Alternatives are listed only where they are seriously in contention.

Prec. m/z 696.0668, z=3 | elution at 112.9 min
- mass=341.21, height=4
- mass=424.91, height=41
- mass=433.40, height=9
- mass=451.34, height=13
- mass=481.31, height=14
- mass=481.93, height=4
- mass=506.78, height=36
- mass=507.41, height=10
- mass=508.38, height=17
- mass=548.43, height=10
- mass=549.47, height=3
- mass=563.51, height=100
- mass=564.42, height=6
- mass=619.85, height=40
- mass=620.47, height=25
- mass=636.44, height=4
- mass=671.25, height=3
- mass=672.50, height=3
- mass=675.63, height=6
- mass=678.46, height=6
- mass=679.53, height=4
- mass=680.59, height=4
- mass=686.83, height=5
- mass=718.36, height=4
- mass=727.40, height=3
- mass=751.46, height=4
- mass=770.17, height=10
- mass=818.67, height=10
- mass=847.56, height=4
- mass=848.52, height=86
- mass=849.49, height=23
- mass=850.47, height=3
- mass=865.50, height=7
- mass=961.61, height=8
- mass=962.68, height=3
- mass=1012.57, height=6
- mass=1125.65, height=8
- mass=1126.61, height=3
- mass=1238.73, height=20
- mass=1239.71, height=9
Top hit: [+304.2071]-GDAVAFFILPDQGK[+304.2071]
Confidence in the match: very strong, 99%
Could also be: none in contention
PTMs: a TMTpro tag on the N-terminus and a TMTpro tag on K14
Chemical formula: C85[13C]14H154N18[15N]4O26
Theoretical neutral mass: 2085.1756 Da
Intensity explained: 85%
Backbone bonds with an ion: 10 of 13
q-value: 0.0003
Organism: Rattus norvegicus
Order not fixed by the main ion series: G1-A3, V4-A5
Peak annotations: {"y5++": 424.91, "y1-H2O or b6++": 433.40, "y1": 451.34, "y6++": 481.31, "b7++": 506.78, "y2": 508.38, "b3": 548.43, "b3 M+1": 549.47, "b8++": 563.51, "b9++": 619.85, "y3": 636.44, "b5": 718.36, "y4": 751.46, "y11++": 770.17, "b13++": 818.67, "b6-H2O": 847.56, "y5": 848.52, "y5 M+1": 849.49, "b6": 865.50, "y6": 961.61, "y6 M+1": 962.68, "b7": 1012.57, "b8": 1125.65, "b8 M+1": 1126.61, "b9": 1238.73, "b9 M+1": 1239.71}

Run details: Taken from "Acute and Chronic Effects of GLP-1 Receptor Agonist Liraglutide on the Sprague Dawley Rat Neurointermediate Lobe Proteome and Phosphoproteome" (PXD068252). The specimen is from Rattus norvegicus. Digestion of the proteins employed trypsin. Data were collected with CID fragmentation on Orbitrap Fusion Lumos. MS2 resolution: low (0.5 m/z tolerance).